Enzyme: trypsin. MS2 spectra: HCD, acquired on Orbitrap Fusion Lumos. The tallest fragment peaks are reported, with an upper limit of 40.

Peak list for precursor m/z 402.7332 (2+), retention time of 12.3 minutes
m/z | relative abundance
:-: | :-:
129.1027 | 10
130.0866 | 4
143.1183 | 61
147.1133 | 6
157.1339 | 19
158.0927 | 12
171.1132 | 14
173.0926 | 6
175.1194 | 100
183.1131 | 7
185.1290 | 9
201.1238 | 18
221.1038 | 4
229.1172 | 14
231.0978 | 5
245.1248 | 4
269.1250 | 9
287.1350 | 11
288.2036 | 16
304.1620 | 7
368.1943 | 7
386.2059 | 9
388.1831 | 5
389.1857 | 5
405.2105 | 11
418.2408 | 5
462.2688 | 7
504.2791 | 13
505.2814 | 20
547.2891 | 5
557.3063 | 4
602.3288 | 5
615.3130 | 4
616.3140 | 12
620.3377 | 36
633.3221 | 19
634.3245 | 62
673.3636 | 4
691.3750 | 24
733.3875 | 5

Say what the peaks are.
{"175.1194": "y1 +R", "462.2688": "y4 +TVS", "620.3377": "y6 +GT", "691.3750": "y7 +A", "185.1290": "b2 +LA", "158.0927": "y1-NH3", "245.1248": "y2-NH3", "602.3288": "y6-H2O", "673.3636": "y7-H2O", "157.1339": "a2"}

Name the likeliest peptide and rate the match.
LAGTTVSR
Certainty: 0.99

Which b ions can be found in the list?
b2.

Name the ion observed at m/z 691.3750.
m/z: 691.3750 | Ion: y7 | Description: the last 7 residues (AGTTVSR), charge 1+